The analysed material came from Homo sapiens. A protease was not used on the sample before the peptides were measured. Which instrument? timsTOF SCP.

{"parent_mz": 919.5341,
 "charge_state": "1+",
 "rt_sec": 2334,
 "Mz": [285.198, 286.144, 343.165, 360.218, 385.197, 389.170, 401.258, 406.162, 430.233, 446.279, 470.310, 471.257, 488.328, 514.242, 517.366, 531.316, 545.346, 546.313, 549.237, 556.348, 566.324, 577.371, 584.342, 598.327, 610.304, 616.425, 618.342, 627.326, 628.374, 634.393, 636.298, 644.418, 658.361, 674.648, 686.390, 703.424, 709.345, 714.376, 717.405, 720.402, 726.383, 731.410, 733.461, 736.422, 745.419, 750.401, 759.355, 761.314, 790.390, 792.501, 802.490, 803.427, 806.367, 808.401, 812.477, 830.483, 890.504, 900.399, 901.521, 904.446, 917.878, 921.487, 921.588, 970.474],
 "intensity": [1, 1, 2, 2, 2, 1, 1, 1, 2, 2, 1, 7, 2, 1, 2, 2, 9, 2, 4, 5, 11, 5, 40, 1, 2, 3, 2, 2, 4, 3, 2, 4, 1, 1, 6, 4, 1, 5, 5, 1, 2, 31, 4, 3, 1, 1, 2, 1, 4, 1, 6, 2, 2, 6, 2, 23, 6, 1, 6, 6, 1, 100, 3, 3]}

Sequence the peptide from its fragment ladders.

With m/z 919.5341 and charge 1+, the precursor has a neutral mass of 918.527 Da.

y-ion ladder, read starting at the C-terminus, from H2O plus a proton (19.018):
y ion 577.371: +558.353 = a stretch that the mass alone does not identify
y ion 634.393: +57.022 = G
y ion 733.461: +99.068 = V
From: last y ion; to: whole peptide (MH+); difference: 186.07 = perhaps W, or A + D, or E + G (order unknown)

b series, N-terminal residue first, counted from a proton (1.007):
b ion 286.144: +285.137 = perhaps E + R, or V + W (order unknown)
b ion 343.165: +57.021 = G
b ion 471.257: +128.092 = K
b ion 584.342: +113.085 = L/I
b ion 731.410: +147.068 = F
b ion 830.483: +99.073 = V
Subtracting water and the last b ion from MH+: 71.04 = A

Result: [gap 186.07]VGKLFVA, incomplete where a mass is shown. Each L may be isoleucine.

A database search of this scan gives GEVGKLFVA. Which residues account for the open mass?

GE weighs 186.064, for the gap of 186.07.
Peptide mass: 918.517 Da (calculated).

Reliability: very high
Peak annotations:
577.371 y_5
634.393 y_6
733.461 y_7
286.144 b_3
343.165 b_4
471.257 b_5
584.342 b_6
731.410 b_7
830.483 b_8
714.376 b_7-NH3
556.348 a_6
703.424 a_7
802.490 a_8
901.521 precursor-H2O
285.198 internal VGK
446.279 internal GKLF
488.328 internal KLFV